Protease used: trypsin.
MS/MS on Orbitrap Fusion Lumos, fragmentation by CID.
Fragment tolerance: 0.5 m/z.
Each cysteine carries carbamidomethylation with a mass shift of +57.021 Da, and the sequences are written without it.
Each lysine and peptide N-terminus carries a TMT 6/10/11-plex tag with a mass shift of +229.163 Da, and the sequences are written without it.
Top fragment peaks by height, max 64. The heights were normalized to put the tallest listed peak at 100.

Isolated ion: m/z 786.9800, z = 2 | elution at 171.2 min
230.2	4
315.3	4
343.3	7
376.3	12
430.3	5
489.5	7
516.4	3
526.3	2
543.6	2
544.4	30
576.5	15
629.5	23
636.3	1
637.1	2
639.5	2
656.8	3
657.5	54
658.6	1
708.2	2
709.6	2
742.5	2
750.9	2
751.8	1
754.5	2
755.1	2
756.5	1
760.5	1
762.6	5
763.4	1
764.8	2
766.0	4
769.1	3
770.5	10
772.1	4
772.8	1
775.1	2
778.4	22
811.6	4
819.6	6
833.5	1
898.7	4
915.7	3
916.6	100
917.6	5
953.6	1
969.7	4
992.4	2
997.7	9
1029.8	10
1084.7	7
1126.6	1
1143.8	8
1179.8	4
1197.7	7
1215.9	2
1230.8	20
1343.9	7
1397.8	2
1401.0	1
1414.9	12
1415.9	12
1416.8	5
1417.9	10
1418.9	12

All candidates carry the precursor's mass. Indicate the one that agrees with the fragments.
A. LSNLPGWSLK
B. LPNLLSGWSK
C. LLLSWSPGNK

A, i.e. LSNLPGWSLK. Matched b and y ions: 18 for A, 4 for B and 6 for C.

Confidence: near certain, 99%
Peak identities: 916.6 = y6, 657.5 = b4, 544.4 = b3, 629.5 = a4, 778.4 = prec-H2O++, 1230.8 = y9, 576.5 = y3, 376.3 = y1, 1029.8 = y7, 997.7 = b7, 1143.8 = y8, 343.3 = b1, 489.5 = y2, 1084.7 = b8, 1197.7 = b9, 819.6 = y5, 430.3 = b2, 762.6 = y4, 917.6 = y6 M+1, 969.7 = a7, 811.6 = b6, 898.7 = y6-H2O, 315.3 = a1, 1179.8 = b9-H2O, 516.4 = a3, 526.3 = b3-H2O, 639.5 = b4-H2O, 763.4 = y4 M+1, 658.6 = b4 M+1